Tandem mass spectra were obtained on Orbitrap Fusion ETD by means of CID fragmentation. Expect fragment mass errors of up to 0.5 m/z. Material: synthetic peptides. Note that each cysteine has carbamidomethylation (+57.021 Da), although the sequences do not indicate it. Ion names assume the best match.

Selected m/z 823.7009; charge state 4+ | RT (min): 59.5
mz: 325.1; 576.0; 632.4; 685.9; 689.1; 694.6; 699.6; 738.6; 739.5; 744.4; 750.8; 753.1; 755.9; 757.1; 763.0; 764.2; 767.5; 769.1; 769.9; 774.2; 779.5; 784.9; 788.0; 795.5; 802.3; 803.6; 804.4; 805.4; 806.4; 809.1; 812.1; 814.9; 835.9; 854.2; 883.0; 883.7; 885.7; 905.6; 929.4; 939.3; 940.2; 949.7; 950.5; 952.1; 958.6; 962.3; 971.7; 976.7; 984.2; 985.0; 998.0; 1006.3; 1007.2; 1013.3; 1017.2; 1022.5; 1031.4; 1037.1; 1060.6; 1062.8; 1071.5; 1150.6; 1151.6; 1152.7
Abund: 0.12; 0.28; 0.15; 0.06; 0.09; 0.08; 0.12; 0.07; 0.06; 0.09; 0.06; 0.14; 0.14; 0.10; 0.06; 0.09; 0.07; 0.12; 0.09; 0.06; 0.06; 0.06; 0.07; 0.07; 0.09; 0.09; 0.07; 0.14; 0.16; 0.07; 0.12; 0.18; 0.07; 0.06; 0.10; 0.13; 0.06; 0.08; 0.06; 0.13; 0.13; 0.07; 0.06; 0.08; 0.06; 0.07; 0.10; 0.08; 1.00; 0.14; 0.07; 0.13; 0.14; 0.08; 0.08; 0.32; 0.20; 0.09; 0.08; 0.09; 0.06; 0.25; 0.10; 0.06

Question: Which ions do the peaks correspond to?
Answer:
803.6	y7
1150.6	y10 +PLH
576.0	y10^2+
689.1	y12^2+ +II
753.1	y13^2+ +Q
883.0	y15^2+ +IF
1013.3	y17^2+ +FL
984.2	y26^3+
1022.5	y27^3+ +D
958.6	b17^2+
1071.5	b19^2+ +II
325.1	b3-18
812.1	b15-18^2+
632.4	y11^2+ or b6-18
1151.6	y10 13C

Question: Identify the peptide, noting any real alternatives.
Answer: QVDPPLHGPPNDFLIFQIIPLHSLSIMPR
Reliability: confident
Other contenders: none found

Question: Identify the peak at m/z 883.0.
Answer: Identity of m/z 883.0: y15^2+ - the last 15 residues (IFQIIPLHSLSIMPR), charge 2+.

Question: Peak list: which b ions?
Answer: b17 and b19.

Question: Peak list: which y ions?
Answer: y7, y10, y12, y13, y15, y17, y26 and y27.